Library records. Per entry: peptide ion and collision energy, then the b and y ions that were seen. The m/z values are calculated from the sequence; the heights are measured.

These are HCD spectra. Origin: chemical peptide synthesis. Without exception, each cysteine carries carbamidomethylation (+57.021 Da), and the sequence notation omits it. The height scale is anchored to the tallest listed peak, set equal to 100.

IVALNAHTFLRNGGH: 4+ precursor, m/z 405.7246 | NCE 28
'156.077': 82 y1
'213.098': 4 y2
'213.160': 22 b2
'284.197': 4 b3
'370.525': 3 y10+++
'384.163': 3 y4
'400.712': 5 y7++
'408.539': 27 y11+++
'446.234': 43 y12+++
'451.236': 26 y8++
'469.913': 100 y13+++
'502.936': 19 y14+++
'519.765': 60 y9++
'540.264': 10 y5
'555.284': 32 y10++
'612.305': 98 y11++
'653.348': 7 y6
'668.847': 44 y12++
'704.366': 35 y13++
'800.416': 15 y7
'901.464': 26 y8
'1038.523': 4 y9

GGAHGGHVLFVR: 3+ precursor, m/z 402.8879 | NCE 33
'115.050': 10 b2
'175.119': 55 y1
'186.087': 2 b3
'267.674': 2 y4++
'274.187': 19 y2
'287.628': 58 b7++
'337.162': 12 b8++
'380.168': 6 b5
'385.737': 10 y6++
'393.704': 3 b9++
'414.248': 2 y7++
'421.256': 85 y3
'437.189': 12 b6
'442.759': 11 y8++
'511.288': 11 y9++
'534.340': 100 y4
'574.248': 42 b7
'633.408': 24 y5
'673.316': 3 b8
'770.467': 2 y6
'827.489': 3 y7
'884.510': 8 y8

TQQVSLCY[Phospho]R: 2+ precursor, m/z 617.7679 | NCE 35
'175.119': 17 y1
'230.114': 50 b2
'358.172': 22 b3
'418.149': 8 y2
'578.179': 24 y3
'691.263': 20 y4
'778.295': 100 y5
'877.364': 43 y6
'1005.422': 9 y7

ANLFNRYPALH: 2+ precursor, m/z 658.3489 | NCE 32
'156.077': 100 y1
'186.087': 19 b2
'269.161': 15 y2
'299.171': 7 b3
'340.198': 2 y3
'437.251': 10 y4
'488.754': 2 b8++
'509.267': 3 y8++
'565.809': 3 y9++
'600.314': 3 y5
'622.830': 2 y10++
'716.384': 8 b6
'756.415': 2 y6
'870.458': 10 y7
'879.447': 6 b7
'976.500': 2 b8
'1017.526': 14 y8
'1047.537': 24 b9
'1130.611': 4 y9
'1160.621': 29 b10

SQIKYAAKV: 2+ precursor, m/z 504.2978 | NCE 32
'118.086': 7 y1
'216.098': 100 b2
'246.181': 24 y2
'317.218': 7 y3
'329.182': 14 b3
'388.255': 8 y4
'396.753': 3 y7++
'445.758': 2 b8++
'457.277': 2 b4
'460.782': 1 y8++
'551.319': 19 y5
'620.340': 9 b5
'679.414': 27 y6
'691.377': 14 b6
'762.414': 23 b7
'792.498': 27 y7
'890.509': 2 b8

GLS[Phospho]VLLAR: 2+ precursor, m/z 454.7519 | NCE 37
'171.113': 10 b2
'175.119': 31 y1
'236.666': 2 y4++
'246.156': 18 y2
'338.111': 6 b3
'359.240': 43 y3
'472.324': 100 y4
'571.393': 27 y5
'738.391': 3 y6

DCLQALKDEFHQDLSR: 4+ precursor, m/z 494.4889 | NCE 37
'175.119': 21 y1
'262.151': 18 y2
'276.065': 33 b2
'375.235': 59 y3
'378.193': 43 y6++
'389.149': 3 b3
'425.542': 8 y10+++
'451.728': 24 y7++
'463.237': 10 y11+++
'486.916': 11 y12+++
'490.262': 55 y4
'516.249': 14 y8++
'517.208': 1 b4
'529.602': 3 y13+++
'567.297': 6 y14+++
'573.762': 45 y9++
'588.245': 3 b5
'618.321': 100 y5
'637.810': 62 y10++
'694.352': 25 y11++
'729.870': 27 y12++
'755.379': 44 y6
'793.900': 3 y13++
'902.448': 23 y7
'1031.490': 15 y8
'1146.517': 30 y9
'1274.612': 7 y10

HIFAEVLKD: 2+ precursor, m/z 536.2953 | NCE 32
'251.150': 79 b2
'262.140': 74 y2
'375.224': 20 y3
'398.219': 13 b3
'469.256': 12 b4
'474.292': 7 y4
'598.298': 59 b5
'674.372': 7 y6
'697.367': 100 b6
'810.451': 37 b7
'821.440': 58 y7
'934.524': 14 y8

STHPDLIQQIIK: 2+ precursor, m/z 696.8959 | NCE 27
'147.113': 8 y1
'260.197': 12 y2
'326.146': 72 b3
'373.281': 3 y3
'446.730': 3 b8++
'501.340': 4 y4
'510.759': 11 b9++
'534.327': 9 y9++
'538.226': 4 b5
'567.301': 6 b10++
'602.856': 61 y10++
'629.398': 6 y5
'651.310': 5 b6
'653.380': 3 y11++
'742.482': 5 y6
'764.394': 6 b7
'855.566': 5 y7
'892.452': 4 b8
'970.593': 5 y8
'1020.511': 10 b9
'1067.646': 100 y9
'1133.595': 9 b10
'1204.705': 1 y10
'1246.679': 4 b11

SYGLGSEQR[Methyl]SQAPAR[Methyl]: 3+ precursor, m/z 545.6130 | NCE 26
'251.103': 10 b2
'308.124': 13 b3
'421.208': 1 b4
'471.267': 3 y8++
'535.789': 3 y9++
'579.305': 8 y10++
'607.815': 60 y11++
'664.357': 12 y12++
'692.868': 100 y13++